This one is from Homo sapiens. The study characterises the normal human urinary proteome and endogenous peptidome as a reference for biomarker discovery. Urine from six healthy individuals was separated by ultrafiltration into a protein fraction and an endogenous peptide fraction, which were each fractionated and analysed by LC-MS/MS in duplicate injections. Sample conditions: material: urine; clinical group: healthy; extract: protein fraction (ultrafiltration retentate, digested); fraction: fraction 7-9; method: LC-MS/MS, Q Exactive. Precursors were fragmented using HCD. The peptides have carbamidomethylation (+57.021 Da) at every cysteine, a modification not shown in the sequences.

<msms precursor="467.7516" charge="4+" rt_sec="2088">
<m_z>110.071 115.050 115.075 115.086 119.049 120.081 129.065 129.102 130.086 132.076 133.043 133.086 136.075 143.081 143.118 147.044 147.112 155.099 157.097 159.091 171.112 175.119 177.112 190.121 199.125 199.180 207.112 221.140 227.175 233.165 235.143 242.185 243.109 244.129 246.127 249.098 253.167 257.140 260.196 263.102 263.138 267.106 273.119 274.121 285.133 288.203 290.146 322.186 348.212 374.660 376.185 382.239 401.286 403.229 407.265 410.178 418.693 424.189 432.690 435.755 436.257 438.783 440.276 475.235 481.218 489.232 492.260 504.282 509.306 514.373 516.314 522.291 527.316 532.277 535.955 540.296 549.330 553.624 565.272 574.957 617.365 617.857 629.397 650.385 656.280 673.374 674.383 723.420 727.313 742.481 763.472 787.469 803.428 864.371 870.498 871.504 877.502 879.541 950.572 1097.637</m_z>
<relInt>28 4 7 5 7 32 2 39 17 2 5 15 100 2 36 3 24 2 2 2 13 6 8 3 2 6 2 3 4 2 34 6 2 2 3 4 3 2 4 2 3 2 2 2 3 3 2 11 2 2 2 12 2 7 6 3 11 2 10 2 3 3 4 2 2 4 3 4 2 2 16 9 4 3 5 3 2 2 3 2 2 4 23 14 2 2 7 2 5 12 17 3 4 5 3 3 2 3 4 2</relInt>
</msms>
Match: YVGGQEHFAHLLILRD
Match probability: 99%
Modifications: none
Elemental formula: C86H130N24O23
Theoretical neutral mass: 1866.9741 Da
Precursor mass error: +1.7 ppm
Explained intensity: 41%
Organism: Homo sapiens
Labelled peaks: 290.15 -> y2 +RD; 403.23 -> y3 +L; 516.31 -> y4 +I; 629.40 -> y5 +L; 742.48 -> y6 +L; 879.54 -> y7 +H; 440.28 -> y7 2+; 950.57 -> y8 +A; 1097.64 -> y9 +F; 549.33 -> y9 2+; 617.86 -> y10 2+ +H; 803.43 -> y14 2+; 535.96 -> y14 3+; 263.14 -> b2 +YV; 273.12 -> y2-NH3; 673.37 -> y11-H2O 2+; 235.14 -> a2; 243.11 -> internal-GGQ; 322.19 -> internal-AHL; 110.07 -> immonium H; 120.08 -> immonium F; 136.08 -> immonium Y